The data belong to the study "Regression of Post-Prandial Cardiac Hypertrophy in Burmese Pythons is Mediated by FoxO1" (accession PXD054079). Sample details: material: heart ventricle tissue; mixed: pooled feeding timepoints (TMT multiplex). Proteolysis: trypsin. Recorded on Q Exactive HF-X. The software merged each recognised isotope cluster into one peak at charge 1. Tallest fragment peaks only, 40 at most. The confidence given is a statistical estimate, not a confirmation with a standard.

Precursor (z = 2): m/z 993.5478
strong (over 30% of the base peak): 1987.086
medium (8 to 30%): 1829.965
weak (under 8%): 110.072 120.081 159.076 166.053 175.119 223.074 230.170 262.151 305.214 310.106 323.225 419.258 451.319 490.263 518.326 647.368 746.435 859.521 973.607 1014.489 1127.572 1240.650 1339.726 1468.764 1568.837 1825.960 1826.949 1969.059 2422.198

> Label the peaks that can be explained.
120.081 -> immonium F; 175.119 -> y1+; 262.151 -> y2+; 305.214 -> tag ion; 419.258 -> b1+; 490.263 -> y4+; 518.326 -> b2+; 647.368 -> b3+; 746.435 -> b4+; 859.521 -> b5+; 1014.489 -> y8+; 1127.572 -> y9+; 1240.650 -> y10+; 1339.726 -> y11+; 1468.764 -> y12+

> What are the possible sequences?
(+304.21)-NVEVLIYVFDVESR, 0.99

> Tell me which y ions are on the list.
y1, y2, y4, y8, y9, y10, y11 and y12.

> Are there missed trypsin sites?
It has none.

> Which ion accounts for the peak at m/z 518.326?
The signal at m/z 518.326 is annotated b2+: the first 2 residues (NV), charge 1+.